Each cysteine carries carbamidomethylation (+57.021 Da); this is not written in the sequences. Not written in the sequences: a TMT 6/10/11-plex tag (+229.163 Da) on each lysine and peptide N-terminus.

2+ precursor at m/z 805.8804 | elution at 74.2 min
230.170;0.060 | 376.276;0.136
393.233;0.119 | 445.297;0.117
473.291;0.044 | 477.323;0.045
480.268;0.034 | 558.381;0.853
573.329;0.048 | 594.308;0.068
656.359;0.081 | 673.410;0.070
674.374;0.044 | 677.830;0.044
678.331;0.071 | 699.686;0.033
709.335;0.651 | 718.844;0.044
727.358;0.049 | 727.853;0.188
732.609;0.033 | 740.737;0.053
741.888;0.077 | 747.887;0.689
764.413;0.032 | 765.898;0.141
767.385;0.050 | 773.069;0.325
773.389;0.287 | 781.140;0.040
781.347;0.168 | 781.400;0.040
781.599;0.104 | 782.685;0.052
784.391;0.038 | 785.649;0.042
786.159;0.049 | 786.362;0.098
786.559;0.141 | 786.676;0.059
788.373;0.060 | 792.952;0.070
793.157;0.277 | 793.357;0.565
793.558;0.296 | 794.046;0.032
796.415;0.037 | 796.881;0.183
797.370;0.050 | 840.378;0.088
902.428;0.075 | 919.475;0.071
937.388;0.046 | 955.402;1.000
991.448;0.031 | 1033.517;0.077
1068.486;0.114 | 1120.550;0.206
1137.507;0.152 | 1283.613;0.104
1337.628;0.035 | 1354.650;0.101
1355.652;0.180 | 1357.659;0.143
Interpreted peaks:
mz,ion
376.28,y1
656.36,y3
902.43,y5
393.23,b1
480.27,b2
594.31,b3
709.34,b4
840.38,b5
955.40,b6
1068.49,b7
445.30,y2-H3PO4
558.38,y3-H3PO4
673.41,y4-H3PO4
919.48,y6-H3PO4
1033.52,y7-H3PO4
1120.55,y8-H3PO4
937.39,b6-H2O
1137.51,b8-H3PO4
796.88,p-H2O 2+
797.37,p-NH3 2+
230.17,whole tag
Best hit: YSNDMDLS(ph)K
Certainty: 99%
Molecular formula: C60[13C]8H110N13[15N]2O25PS
Calculated mass: 1609.7465 Da
Precursor error: -0.1 ppm
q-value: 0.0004
Species: Plasmodium falciparum
Neutral mass: 1609.746 Da

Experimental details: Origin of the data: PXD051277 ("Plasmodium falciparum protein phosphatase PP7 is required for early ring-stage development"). The sample analysed here came from Plasmodium falciparum 3D7. The sample: strain: 3D7 DiCre PP7-HA:loxP; material: schizonts (saponin-lysed parasite pellet); medium: RPMI 1640 with Albumax II in human erythrocytes; extract: SMOAC phosphopeptide enrichment, basic reversed-phase fractionation; tmt channels: vehicle (DMSO) vs rapamycin-induced PP7 disruption, 5 each; fraction: fraction 4. The peptides result from digestion with trypsin. Instrument: Orbitrap Eclipse (fragmentation by CID).